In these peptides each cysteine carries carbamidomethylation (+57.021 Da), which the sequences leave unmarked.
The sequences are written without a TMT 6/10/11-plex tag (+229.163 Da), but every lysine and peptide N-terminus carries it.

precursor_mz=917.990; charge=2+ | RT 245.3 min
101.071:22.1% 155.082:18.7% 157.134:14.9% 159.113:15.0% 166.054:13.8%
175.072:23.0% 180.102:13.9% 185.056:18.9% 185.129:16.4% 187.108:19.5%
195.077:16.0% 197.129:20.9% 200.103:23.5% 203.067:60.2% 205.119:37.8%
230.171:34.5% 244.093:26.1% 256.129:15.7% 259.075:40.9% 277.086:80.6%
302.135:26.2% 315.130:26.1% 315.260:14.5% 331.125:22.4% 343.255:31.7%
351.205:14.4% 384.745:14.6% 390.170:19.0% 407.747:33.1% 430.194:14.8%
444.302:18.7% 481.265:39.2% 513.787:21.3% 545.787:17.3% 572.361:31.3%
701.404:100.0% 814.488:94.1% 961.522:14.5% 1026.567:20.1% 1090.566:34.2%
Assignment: ITQELM[+15.9949]EIIAGADSV
Estimated probability: 99%
Not ruled out: none in contention
Molecular formula: C76[13C]4H136N17[15N]O28S; Calculated monoisotopic mass: 1833.9597 Da; Taxon: Emiliania huxleyi; Precursor neutral mass: 1833.965 Da
Interpreted peaks: 101.07 immonium Q, 187.11 y2-H2O, 200.10 int(AGA), 205.12 y2, 230.17 intact tag, 244.09 int(GAD), 302.14 y3-H2O, 315.13 int(AGAD), 315.26 a1, 331.13 int(GADS), 343.26 b1, 390.17 int(ELM[+15.9949]), 430.19 y5-H2O, 444.30 b2, 572.36 b3, 701.40 b4, 814.49 b5, 961.52 b6, 1026.57 b7-CH4SO, 1090.57 b7

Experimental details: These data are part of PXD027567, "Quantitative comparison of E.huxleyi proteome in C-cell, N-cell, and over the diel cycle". Sample from Emiliania huxleyi. The proteins underwent trypsin digestion. The instrument was Q Exactive HF, and the fragmentation method was HCD.